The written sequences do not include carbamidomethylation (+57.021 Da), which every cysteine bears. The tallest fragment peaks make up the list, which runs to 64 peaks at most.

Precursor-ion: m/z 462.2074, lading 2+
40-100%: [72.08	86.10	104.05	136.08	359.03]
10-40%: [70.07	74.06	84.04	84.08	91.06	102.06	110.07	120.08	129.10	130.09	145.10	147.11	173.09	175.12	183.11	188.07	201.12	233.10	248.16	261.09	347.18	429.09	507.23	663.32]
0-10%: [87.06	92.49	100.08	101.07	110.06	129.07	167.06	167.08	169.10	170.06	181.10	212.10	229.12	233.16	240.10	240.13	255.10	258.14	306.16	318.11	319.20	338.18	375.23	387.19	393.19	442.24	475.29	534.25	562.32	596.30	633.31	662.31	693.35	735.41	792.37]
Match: MEGVNSMR
Probability: 99%
Molecular formula: C35H62N12O13S2; Monoisotopic mass: 922.4001 Da; Precursor mass error: +0.2 ppm; Share of listed intensity explained: 28%; Backbone bonds with an ion: 7 of 7
Matched peaks: 175.12 y1+, 306.16 y2+, 393.19 y3+, 507.23 y4+, 663.32 y6+, 792.37 y7+, 261.09 b2+, 318.11 b3+, 233.10 a2+, 72.08 imm(V), 84.04 imm(E-H2O), 87.06 imm(N), 102.06 imm(E), 104.05 imm(M)

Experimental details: The biological material was derived from Sparus aurata. Sample details: material: liver; trial: hypoxia; time: 48 h. Peptides were generated by digestion with trypsin. For these measurements the instrument was Q Exactive.